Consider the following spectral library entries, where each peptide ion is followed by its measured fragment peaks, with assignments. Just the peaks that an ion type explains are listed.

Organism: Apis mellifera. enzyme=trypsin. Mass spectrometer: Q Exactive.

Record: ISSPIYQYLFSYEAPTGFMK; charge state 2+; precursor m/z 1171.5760
120.081 131 imm F
129.102 116 y1-H2O
136.076 169 imm Y
147.113 50 y1
183.149 309 internal PI-CO
185.091 42 internal SP
211.144 265 internal PI
270.145 43 b3-H2O
278.153 48 y2
280.166 99 internal SPI-H2O
292.128 154 internal YQ
298.176 51 internal SPI
367.195 63 b4-H2O
374.206 118 internal PIY
455.190 63 internal YQY
482.237 55 y4
502.263 167 internal PIYQ
534.236 55 internal PTGFM
662.328 113 y6-H2O
665.324 69 internal PIYQY
680.343 999 y6
751.385 248 y7
880.416 112 y8
1043.488 46 y9
1130.507 283 y10
1277.568 425 y11
1372.662 48 y12-H2O
1390.649 240 y12
1553.725 96 y13
1664.738 60 y14-NH3
Estimated confidence: 99%

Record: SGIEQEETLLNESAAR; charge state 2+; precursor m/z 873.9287
175.119 384 y1
243.135 85 internal IE
258.146 252 b3
404.221 157 y4
647.308 585 y6
760.396 598 y7
856.447 117 y8-NH3
974.521 403 y9
1103.568 671 y10
1232.596 999 y11
1360.658 223 y12
Estimated confidence: 99%

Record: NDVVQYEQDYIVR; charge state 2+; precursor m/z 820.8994
136.076 57 imm Y
175.118 240 y1
202.083 104 a2
212.066 28 b2-H2O
228.134 43 internal VQ
230.077 592 b2
244.093 28 internal QD
274.187 55 y2
301.150 61 a3
311.137 33 b3-H2O
312.118 59 b3-NH3
329.145 811 b3
387.269 54 y3
550.336 398 y4
665.359 65 y5
793.418 264 y6
922.459 377 y7
1085.525 999 y8
1213.571 833 y9
1312.641 888 y10
Estimated confidence: 99%